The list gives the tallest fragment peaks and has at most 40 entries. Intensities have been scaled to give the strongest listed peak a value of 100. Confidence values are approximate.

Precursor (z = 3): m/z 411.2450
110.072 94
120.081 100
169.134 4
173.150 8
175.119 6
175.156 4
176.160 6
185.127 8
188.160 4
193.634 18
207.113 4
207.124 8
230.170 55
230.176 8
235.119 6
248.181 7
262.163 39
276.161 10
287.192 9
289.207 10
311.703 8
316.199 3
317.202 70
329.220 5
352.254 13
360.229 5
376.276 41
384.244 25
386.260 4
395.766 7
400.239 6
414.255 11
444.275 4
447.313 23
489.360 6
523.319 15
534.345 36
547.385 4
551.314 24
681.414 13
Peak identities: 376.28 y(1), 447.31 y(2), 534.35 y(3), 681.41 y(4), 317.20 b(1), 414.26 b(2), 551.31 b(3), 276.16 b(3)++, 289.21 a(1), 386.26 a(2), 523.32 a(3), 207.12 int PH-CO, 235.12 int PH, 110.07 H immonium, 120.08 F immonium, 230.17 cleaved tag
Sequence: [+229.1629]-SPHFSAK[+229.1629]
Confidence: secure, 98%
Close rivals: none
Mods: a TMT 6/10/11-plex tag on the N-terminus and a TMT 6/10/11-plex tag on K7 | Formula: C51[13C]8H92N12[15N]2O14 | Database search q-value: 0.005 | From protein: Ubiquitin carboxyl-terminal hydrolase 24 (USP24, Q9UPU5) | Position in protein: 397-403 | Taxon: Homo sapiens | Observed mass: 1230.713 Da | Residues the ladder does not order: none

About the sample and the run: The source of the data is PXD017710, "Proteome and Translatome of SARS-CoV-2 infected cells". Organism: Homo sapiens. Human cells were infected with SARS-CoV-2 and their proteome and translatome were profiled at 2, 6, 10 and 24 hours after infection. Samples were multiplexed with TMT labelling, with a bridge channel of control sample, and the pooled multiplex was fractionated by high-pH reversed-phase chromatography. Experimental condition: run type: fraction series; material: cells; fraction: 8. Cleavage enzyme: trypsin. Fragmentation by HCD; spectra measured on Q Exactive HF.